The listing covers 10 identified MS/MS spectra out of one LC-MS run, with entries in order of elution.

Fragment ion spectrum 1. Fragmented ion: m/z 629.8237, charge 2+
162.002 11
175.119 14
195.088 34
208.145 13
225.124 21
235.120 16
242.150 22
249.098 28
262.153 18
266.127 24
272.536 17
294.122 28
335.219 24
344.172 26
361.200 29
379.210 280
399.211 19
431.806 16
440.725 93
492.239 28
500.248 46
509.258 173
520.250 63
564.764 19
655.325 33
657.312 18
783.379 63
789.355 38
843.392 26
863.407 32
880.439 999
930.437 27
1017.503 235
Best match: LQHPQQQHSR
Confidence: 99%
Elemental formula: C52H83N21O16; Theoretical neutral mass: 1257.6327 Da; Precursor error: +0.1 ppm; Bond coverage: 7 of 9; Residues the ladder does not order: L1-Q2
Peak annotations:
162.002 11 ?
175.119 14 y1
195.088 34 ?
208.145 13 ?
225.124 21 b2-NH3
235.120 16 internal HP
242.150 22 b2
249.098 28 ?
262.153 18 y2
266.127 24 internal QH
272.536 17 ?
294.122 28 ?
335.219 24 ?
344.172 26 ?
361.200 29 b3-H2O
379.210 280 b3
399.211 19 y3
431.806 16 ?
440.725 93 y7^2+
492.239 28 ?
500.248 46 y8-H2O^2+
509.258 173 y8^2+
520.250 63 ?
564.764 19 y9-NH3^2+
655.325 33 y5
657.312 18 ?
783.379 63 y6
789.355 38 ?
843.392 26 ?
863.407 32 y7-NH3
880.439 999 y7
930.437 27 ?
1017.503 235 y8

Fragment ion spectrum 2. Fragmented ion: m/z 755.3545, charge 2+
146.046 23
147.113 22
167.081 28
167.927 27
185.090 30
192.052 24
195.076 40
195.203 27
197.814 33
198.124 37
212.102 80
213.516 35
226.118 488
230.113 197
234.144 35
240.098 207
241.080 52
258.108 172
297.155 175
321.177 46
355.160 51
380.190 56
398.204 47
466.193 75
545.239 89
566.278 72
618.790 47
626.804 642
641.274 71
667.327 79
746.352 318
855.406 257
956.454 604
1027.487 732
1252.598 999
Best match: QEPQATTSTSGTSSK
Confidence: 99%
Elemental formula: C59H100N18O28; Theoretical neutral mass: 1508.6954 Da; Precursor error: -0.7 ppm; Bond coverage: 10 of 14; Residues the ladder does not order: Q1-E2, T7-S8, S10-T12
Peak annotations:
146.046 23 ?
147.113 22 y1
167.081 28 ?
167.927 27 ?
185.090 30 ?
192.052 24 ?
195.076 40 ?
195.203 27 ?
197.814 33 ?
198.124 37 internal PQ-CO
212.102 80 ?
213.516 35 ?
226.118 488 internal PQ
230.113 197 a2
234.144 35 y2
240.098 207 b2-H2O
241.080 52 b2-NH3
258.108 172 b2
297.155 175 internal PQA
321.177 46 y3
355.160 51 b3
380.190 56 ?
398.204 47 internal PQAT
466.193 75 b4-NH3
545.239 89 ?
566.278 72 y6
618.790 47 ?
626.804 642 y13^2+
641.274 71 ?
667.327 79 y7
746.352 318 prec-H2O^2+
855.406 257 y9
956.454 604 y10
1027.487 732 y11
1252.598 999 y13

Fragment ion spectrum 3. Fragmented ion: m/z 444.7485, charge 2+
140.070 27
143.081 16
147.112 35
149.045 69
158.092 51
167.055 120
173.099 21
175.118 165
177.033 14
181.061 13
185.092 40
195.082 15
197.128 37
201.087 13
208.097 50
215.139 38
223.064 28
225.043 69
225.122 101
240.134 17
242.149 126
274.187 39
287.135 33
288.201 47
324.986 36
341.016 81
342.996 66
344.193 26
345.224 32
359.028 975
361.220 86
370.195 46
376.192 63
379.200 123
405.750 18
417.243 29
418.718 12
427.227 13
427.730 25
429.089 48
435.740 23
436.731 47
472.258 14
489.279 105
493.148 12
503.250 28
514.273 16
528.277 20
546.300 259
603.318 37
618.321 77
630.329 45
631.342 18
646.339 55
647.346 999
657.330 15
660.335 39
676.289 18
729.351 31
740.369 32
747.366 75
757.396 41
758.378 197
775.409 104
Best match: LQTGQSVR
Confidence: 99%
Elemental formula: C36H65N13O13; Theoretical neutral mass: 887.4825 Da; Precursor error: -0.0 ppm; Bond coverage: 7 of 7; Residues the ladder does not order: none
Peak annotations:
140.070 27 ?
143.081 16 ?
147.112 35 ?
149.045 69 ?
158.092 51 y1-NH3
167.055 120 ?
173.099 21 ?
175.118 165 y1
177.033 14 ?
181.061 13 ?
185.092 40 ?
195.082 15 ?
197.128 37 ?
201.087 13 ?
208.097 50 ?
215.139 38 ?
223.064 28 ?
225.043 69 ?
225.122 101 b2-NH3
240.134 17 ?
242.149 126 b2
274.187 39 y2
287.135 33 internal QTG
288.201 47 ?
324.986 36 ?
341.016 81 ?
342.996 66 ?
344.193 26 y3-NH3
345.224 32 ?
359.028 975 ?
361.220 86 y3
370.195 46 ?
376.192 63 ?
379.200 123 y7-H2O^2+
405.750 18 ?
417.243 29 ?
418.718 12 ?
427.227 13 ?
427.730 25 ?
429.089 48 ?
435.740 23 prec-H2O^2+
436.731 47 ?
472.258 14 ?
489.279 105 y4
493.148 12 ?
503.250 28 ?
514.273 16 ?
528.277 20 b5
546.300 259 y5
603.318 37 ?
618.321 77 ?
630.329 45 ?
631.342 18 ?
646.339 55 ?
647.346 999 y6
657.330 15 ?
660.335 39 ?
676.289 18 ?
729.351 31 ?
740.369 32 ?
747.366 75 ?
757.396 41 y7-H2O
758.378 197 y7-NH3
775.409 104 y7

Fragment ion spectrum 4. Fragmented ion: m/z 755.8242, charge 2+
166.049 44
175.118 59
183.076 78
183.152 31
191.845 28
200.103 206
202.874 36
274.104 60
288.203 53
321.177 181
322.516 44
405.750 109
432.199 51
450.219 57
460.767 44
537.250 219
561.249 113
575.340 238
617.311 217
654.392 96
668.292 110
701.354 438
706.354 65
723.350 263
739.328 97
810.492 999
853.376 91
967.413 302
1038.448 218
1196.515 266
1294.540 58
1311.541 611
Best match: AQDGTANNAMSESSK
Confidence: 99%
Elemental formula: C57H95N19O27S; Theoretical neutral mass: 1509.6365 Da; Precursor error: -1.8 ppm; Bond coverage: 10 of 14; Residues the ladder does not order: A1-Q2, G4-T5, S13-K15
Peak annotations:
166.049 44 ?
175.118 59 ?
183.076 78 b2-NH3
183.152 31 ?
191.845 28 ?
200.103 206 b2
202.874 36 ?
274.104 60 internal DGT
288.203 53 ?
321.177 181 y3
322.516 44 ?
405.750 109 ?
432.199 51 ?
450.219 57 y4
460.767 44 ?
537.250 219 y5
561.249 113 y11-H2O^2+
575.340 238 ?
617.311 217 ?
654.392 96 ?
668.292 110 y6
701.354 438 ?
706.354 65 ?
723.350 263 ?
739.328 97 y7
810.492 999 ?
853.376 91 y8
967.413 302 y9
1038.448 218 y10
1196.515 266 y12
1294.540 58 ?
1311.541 611 y13

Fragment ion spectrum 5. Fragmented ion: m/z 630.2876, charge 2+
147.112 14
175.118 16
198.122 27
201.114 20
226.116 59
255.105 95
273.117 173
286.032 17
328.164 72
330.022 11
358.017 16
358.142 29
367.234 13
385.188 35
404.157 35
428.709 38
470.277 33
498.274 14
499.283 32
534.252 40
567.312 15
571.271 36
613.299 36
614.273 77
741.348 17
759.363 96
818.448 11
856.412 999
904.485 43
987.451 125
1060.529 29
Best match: GSQMPQPPMMR
Confidence: 99%
Elemental formula: C51H86N16O15S3; Theoretical neutral mass: 1258.5621 Da; Precursor error: -1.1 ppm; Bond coverage: 5 of 10; Residues the ladder does not order: G1-Q3, Q6-P7, P8-M10
Peak annotations:
147.112 14 ?
175.118 16 y1
198.122 27 internal PQ-CO
201.114 20 ?
226.116 59 internal PQ
255.105 95 b3-H2O
273.117 173 b3
286.032 17 ?
328.164 72 ?
330.022 11 ?
358.017 16 ?
358.142 29 ?
367.234 13 ?
385.188 35 ?
404.157 35 b4
428.709 38 y7^2+
470.277 33 ?
498.274 14 ?
499.283 32 ?
534.252 40 y4
567.312 15 ?
571.271 36 ?
613.299 36 ?
614.273 77 y5-NH3
741.348 17 ?
759.363 96 y6
818.448 11 ?
856.412 999 y7
904.485 43 ?
987.451 125 y8
1060.529 29 ?

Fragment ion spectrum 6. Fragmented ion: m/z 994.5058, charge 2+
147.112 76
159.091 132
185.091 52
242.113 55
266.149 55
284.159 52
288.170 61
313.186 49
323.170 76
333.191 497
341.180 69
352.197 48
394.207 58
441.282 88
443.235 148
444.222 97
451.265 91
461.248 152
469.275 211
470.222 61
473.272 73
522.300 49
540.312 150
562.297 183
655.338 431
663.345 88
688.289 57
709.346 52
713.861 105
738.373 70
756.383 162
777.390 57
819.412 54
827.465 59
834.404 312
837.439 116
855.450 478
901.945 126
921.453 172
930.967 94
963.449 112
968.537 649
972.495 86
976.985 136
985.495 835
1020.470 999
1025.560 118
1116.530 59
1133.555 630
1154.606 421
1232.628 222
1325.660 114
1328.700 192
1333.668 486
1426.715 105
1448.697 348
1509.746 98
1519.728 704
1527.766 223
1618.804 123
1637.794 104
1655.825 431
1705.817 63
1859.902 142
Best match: KGPSVADTVIGEGNTTQWK
Confidence: 99%
Elemental formula: C86H138N24O30; Theoretical neutral mass: 1987.0011 Da; Precursor error: -2.0 ppm; Bond coverage: 18 of 18; Residues the ladder does not order: none
Peak annotations:
147.112 76 y1
159.091 132 Imm-W
185.091 52 internal PS
242.113 55 internal GPS
266.149 55 b3-NH3
284.159 52 internal PSV
288.170 61 ?
313.186 49 ?
323.170 76 ?
333.191 497 y2
341.180 69 internal GPSV
352.197 48 b4-H2O
394.207 58 ?
441.282 88 a5
443.235 148 y3-H2O
444.222 97 y3-NH3
451.265 91 b5-H2O
461.248 152 y3
469.275 211 b5
470.222 61 internal PSVAD
473.272 73 ?
522.300 49 b6-H2O
540.312 150 b6
562.297 183 y4
655.338 431 b7
663.345 88 y5
688.289 57 ?
709.346 52 ?
713.861 105 b15^2+
738.373 70 b8-H2O
756.383 162 b8
777.390 57 y6
819.412 54 b17-H2O^2+
827.465 59 ?
834.404 312 y7
837.439 116 b9-H2O
855.450 478 b9
901.945 126 y17^2+
921.453 172 b18^2+
930.967 94 ?
963.449 112 y8
968.537 649 b10
972.495 86 ?
976.985 136 ?
985.495 835 prec-H2O^2+
1020.470 999 y9
1025.560 118 b11
1116.530 59 y10-NH3
1133.555 630 y10
1154.606 421 b12
1232.628 222 y11
1325.660 114 b14
1328.700 192 ?
1333.668 486 y12
1426.715 105 b15
1448.697 348 y13
1509.746 98 b16-H2O
1519.728 704 y14
1527.766 223 b16
1618.804 123 y15
1637.794 104 b17-H2O
1655.825 431 b17
1705.817 63 y16
1859.902 142 y18

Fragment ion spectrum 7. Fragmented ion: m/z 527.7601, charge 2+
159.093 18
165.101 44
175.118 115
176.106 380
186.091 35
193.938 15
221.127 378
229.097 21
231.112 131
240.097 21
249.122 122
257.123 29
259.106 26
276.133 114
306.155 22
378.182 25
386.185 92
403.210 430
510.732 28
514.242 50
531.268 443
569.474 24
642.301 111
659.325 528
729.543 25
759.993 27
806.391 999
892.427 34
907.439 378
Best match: FTFQQPMR
Confidence: 99%
Elemental formula: C48H71N13O12S; Theoretical neutral mass: 1053.5066 Da; Precursor error: -0.9 ppm; Bond coverage: 7 of 7; Protein match: alpha,alpha-trehalose-phosphate synthase (UDP-forming) (AT9943_LOCUS7066, A0A7G2EA07); Residues the ladder does not order: none
Peak annotations:
159.093 18 ?
165.101 44 ?
175.118 115 y1
176.106 380 ?
186.091 35 ?
193.938 15 ?
221.127 378 a2
229.097 21 internal PM
231.112 131 b2-H2O
240.097 21 ?
249.122 122 b2
257.123 29 internal QQ
259.106 26 ?
276.133 114 internal FQ
306.155 22 y2
378.182 25 b3-H2O
386.185 92 y3-NH3
403.210 430 y3
510.732 28 ?
514.242 50 y4-NH3
531.268 443 y4
569.474 24 ?
642.301 111 y5-NH3
659.325 528 y5
729.543 25 ?
759.993 27 ?
806.391 999 y6
892.427 34 ?
907.439 378 y7

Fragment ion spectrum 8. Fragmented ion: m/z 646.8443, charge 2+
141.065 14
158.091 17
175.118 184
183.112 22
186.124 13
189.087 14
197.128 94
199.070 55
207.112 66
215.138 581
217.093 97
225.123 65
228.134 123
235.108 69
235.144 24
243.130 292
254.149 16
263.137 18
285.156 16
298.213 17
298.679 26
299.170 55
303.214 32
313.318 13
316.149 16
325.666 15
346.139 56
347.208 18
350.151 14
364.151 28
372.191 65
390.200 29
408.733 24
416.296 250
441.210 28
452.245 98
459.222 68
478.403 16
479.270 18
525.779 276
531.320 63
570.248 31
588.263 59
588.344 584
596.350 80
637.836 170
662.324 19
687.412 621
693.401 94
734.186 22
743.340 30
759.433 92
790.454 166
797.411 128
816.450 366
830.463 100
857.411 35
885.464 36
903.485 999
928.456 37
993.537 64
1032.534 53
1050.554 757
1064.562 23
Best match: ELFSEVGDLKR
Confidence: 99%
Elemental formula: C57H93N15O19; Theoretical neutral mass: 1291.6772 Da; Precursor error: -2.4 ppm; Bond coverage: 9 of 10; Residues the ladder does not order: E1-L2
Peak annotations:
141.065 14 ?
158.091 17 y1-NH3
175.118 184 y1
183.112 22 ?
186.124 13 ?
189.087 14 ?
197.128 94 ?
199.070 55 ?
207.112 66 internal FS-CO
215.138 581 a2
217.093 97 ?
225.123 65 b2-H2O
228.134 123 ?
235.108 69 internal FS
235.144 24 ?
243.130 292 b2
254.149 16 ?
263.137 18 ?
285.156 16 ?
298.213 17 ?
298.679 26 ?
299.170 55 ?
303.214 32 y2
313.318 13 ?
316.149 16 internal SEV
325.666 15 ?
346.139 56 internal FSE-H2O
347.208 18 ?
350.151 14 ?
364.151 28 internal FSE
372.191 65 b3-H2O
390.200 29 b3
408.733 24 y7^2+
416.296 250 y3
441.210 28 ?
452.245 98 y8^2+
459.222 68 b4-H2O
478.403 16 ?
479.270 18 ?
525.779 276 y9^2+
531.320 63 y4
570.248 31 ?
588.263 59 b5-H2O
588.344 584 y5
596.350 80 ?
637.836 170 prec-H2O^2+
662.324 19 ?
687.412 621 y6
693.401 94 ?
734.186 22 ?
743.340 30 ?
759.433 92 ?
790.454 166 ?
797.411 128 ?
816.450 366 y7
830.463 100 ?
857.411 35 ?
885.464 36 ?
903.485 999 y8
928.456 37 ?
993.537 64 ?
1032.534 53 y9-H2O
1050.554 757 y9
1064.562 23 ?

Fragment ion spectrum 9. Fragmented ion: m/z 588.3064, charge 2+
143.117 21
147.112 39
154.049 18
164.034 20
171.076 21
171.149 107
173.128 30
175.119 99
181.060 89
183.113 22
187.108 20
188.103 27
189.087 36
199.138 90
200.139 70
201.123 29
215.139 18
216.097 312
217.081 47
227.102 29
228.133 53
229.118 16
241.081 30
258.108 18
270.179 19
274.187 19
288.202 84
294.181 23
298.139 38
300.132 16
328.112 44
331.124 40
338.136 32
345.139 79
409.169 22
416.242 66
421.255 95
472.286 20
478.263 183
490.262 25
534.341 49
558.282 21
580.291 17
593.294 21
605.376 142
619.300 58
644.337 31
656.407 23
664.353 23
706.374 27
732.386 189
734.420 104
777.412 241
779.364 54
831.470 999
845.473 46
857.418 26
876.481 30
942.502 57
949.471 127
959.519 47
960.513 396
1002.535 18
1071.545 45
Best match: SQEPEAIFVR
Confidence: 99%
Elemental formula: C52H82N14O17; Theoretical neutral mass: 1174.5982 Da; Precursor error: +0.0 ppm; Bond coverage: 8 of 9; Protein match: Mitotic checkpoint protein BUB3.1 (BUB3.1, Q9LJN8); Residues the ladder does not order: S1-Q2
Peak annotations:
143.117 21 ?
147.112 39 ?
154.049 18 ?
164.034 20 ?
171.076 21 ?
171.149 107 ?
173.128 30 ?
175.119 99 y1
181.060 89 ?
183.113 22 ?
187.108 20 ?
188.103 27 a2
189.087 36 ?
199.138 90 ?
200.139 70 ?
201.123 29 ?
215.139 18 ?
216.097 312 b2
217.081 47 ?
227.102 29 internal EP
228.133 53 ?
229.118 16 ?
241.081 30 ?
258.108 18 internal QE
270.179 19 ?
274.187 19 y2
288.202 84 ?
294.181 23 ?
298.139 38 internal PEA
300.132 16 ?
328.112 44 b3-NH3
331.124 40 ?
338.136 32 ?
345.139 79 b3
409.169 22 ?
416.242 66 y7^2+
421.255 95 y3
472.286 20 ?
478.263 183 ?
490.262 25 ?
534.341 49 y4
558.282 21 ?
580.291 17 ?
593.294 21 ?
605.376 142 y5
619.300 58 ?
644.337 31 ?
656.407 23 ?
664.353 23 ?
706.374 27 ?
732.386 189 ?
734.420 104 y6
777.412 241 ?
779.364 54 ?
831.470 999 y7
845.473 46 ?
857.418 26 ?
876.481 30 ?
942.502 57 y8-H2O
949.471 127 ?
959.519 47 ?
960.513 396 y8
1002.535 18 ?
1071.545 45 y9-NH3

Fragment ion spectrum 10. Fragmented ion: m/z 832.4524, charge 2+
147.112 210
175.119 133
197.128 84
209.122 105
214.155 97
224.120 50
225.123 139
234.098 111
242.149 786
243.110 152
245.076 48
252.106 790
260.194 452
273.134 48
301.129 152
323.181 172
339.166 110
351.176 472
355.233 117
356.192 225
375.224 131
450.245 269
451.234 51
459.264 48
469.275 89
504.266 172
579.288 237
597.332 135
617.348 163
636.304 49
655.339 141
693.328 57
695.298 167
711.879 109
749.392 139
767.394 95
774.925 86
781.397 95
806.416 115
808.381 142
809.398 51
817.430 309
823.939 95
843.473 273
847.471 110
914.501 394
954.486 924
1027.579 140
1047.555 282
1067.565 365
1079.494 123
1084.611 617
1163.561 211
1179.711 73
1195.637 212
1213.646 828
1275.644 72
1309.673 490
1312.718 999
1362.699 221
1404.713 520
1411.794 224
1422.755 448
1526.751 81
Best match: LQINQIHAEIEDLK
Confidence: 99%
Elemental formula: C73H122N20O24; Theoretical neutral mass: 1662.8941 Da; Precursor error: -2.3 ppm; Bond coverage: 11 of 13; Residues the ladder does not order: L1-Q2, A8-E9
Peak annotations:
147.112 210 y1
175.119 133 ?
197.128 84 ?
209.122 105 ?
214.155 97 a2
224.120 50 ?
225.123 139 b2-NH3
234.098 111 ?
242.149 786 b2
243.110 152 internal NQ
245.076 48 internal ED
252.106 790 ?
260.194 452 y2
273.134 48 ?
301.129 152 ?
323.181 172 ?
339.166 110 ?
351.176 472 ?
355.233 117 b3
356.192 225 internal QIN
375.224 131 y3
450.245 269 internal QIHA
451.234 51 ?
459.264 48 ?
469.275 89 b4
504.266 172 y4
579.288 237 ?
597.332 135 b5
617.348 163 y5
636.304 49 ?
655.339 141 y11^2+
693.328 57 ?
695.298 167 ?
711.879 109 y12^2+
749.392 139 ?
767.394 95 y13-NH3^2+
774.925 86 ?
781.397 95 ?
806.416 115 ?
808.381 142 ?
809.398 51 ?
817.430 309 y7
823.939 95 prec-NH3^2+
843.473 273 ?
847.471 110 b7
914.501 394 ?
954.486 924 y8
1027.579 140 ?
1047.555 282 b9
1067.565 365 y9
1079.494 123 ?
1084.611 617 ?
1163.561 211 ?
1179.711 73 ?
1195.637 212 y10
1213.646 828 ?
1275.644 72 ?
1309.673 490 y11
1312.718 999 ?
1362.699 221 ?
1404.713 520 b12
1411.794 224 ?
1422.755 448 y12
1526.751 81 ?

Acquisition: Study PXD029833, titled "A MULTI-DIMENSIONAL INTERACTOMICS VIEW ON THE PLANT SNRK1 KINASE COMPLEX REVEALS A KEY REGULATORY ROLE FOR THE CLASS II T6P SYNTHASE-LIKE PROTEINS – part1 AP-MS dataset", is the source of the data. Organism: Arabidopsis thaliana. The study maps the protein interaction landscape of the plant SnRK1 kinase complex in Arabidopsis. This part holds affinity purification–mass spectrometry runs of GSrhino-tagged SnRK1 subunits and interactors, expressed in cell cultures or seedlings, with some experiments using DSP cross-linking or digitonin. enzyme=trypsin.